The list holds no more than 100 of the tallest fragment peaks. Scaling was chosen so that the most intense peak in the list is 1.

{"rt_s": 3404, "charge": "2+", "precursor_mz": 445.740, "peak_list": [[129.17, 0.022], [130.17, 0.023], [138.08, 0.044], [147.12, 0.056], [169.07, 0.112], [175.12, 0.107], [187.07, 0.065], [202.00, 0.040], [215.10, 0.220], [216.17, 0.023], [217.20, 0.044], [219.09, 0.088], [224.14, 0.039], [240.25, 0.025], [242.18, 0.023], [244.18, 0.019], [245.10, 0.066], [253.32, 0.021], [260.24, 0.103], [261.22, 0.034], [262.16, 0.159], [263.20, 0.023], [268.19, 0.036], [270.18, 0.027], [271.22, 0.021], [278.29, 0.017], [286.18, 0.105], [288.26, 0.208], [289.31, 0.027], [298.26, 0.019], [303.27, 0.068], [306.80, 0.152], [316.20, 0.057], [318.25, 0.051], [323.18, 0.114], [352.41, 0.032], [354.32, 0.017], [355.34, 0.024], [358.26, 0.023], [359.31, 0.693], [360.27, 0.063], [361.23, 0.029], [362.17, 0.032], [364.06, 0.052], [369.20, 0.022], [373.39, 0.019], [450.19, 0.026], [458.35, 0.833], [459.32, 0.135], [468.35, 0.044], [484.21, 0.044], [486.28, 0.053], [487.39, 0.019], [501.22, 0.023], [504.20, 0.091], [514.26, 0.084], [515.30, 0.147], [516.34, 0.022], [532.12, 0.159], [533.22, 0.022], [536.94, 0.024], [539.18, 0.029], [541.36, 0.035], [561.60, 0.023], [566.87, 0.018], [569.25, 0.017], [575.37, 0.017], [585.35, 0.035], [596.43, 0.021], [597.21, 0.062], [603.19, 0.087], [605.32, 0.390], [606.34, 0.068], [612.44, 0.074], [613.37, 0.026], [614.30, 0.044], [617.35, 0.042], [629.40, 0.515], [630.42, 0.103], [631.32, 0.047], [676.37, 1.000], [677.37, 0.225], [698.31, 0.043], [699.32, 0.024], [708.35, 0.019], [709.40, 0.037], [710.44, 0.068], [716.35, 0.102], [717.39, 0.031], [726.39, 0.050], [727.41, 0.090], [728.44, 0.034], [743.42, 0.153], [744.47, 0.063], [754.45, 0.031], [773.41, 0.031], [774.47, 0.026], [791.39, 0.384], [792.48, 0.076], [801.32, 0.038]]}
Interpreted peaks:
175.12,y1
187.07,a2
215.10,b2
268.19,b3-H2O
270.18,y2-H2O
286.18,b3
288.26,y2
359.31,y3
360.27,y3 isotope
458.35,y4
459.32,y4 isotope
504.20,a5
514.26,b5-H2O
532.12,b5
533.22,b5 isotope
585.35,b6-H2O
603.19,b6
605.32,y5
606.34,y5 isotope
676.37,y6
677.37,y6 isotope
698.31,b7-H2O
699.32,b7-H2O isotope
716.35,b7
717.39,b7 isotope
773.41,y7-H2O
791.39,y7
792.48,y7 isotope
Suggested sequence: VDAM(ox)VALR (99%)
Matched intensity: 58%
Bond coverage: 7 of 7
Source protein: Dihydrolipoamide acetyltransferase component of pyruvate dehydrogenase complex (B9G79_14600, A0A1Z3NB79)
Protein positions: 349-356
Species: Bdellovibrio bacteriovorus
Neutral mass: 889.465 Da

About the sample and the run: The protease used was trypsin. Ions fragmented via CID. Fragment tolerance: 0.5 m/z.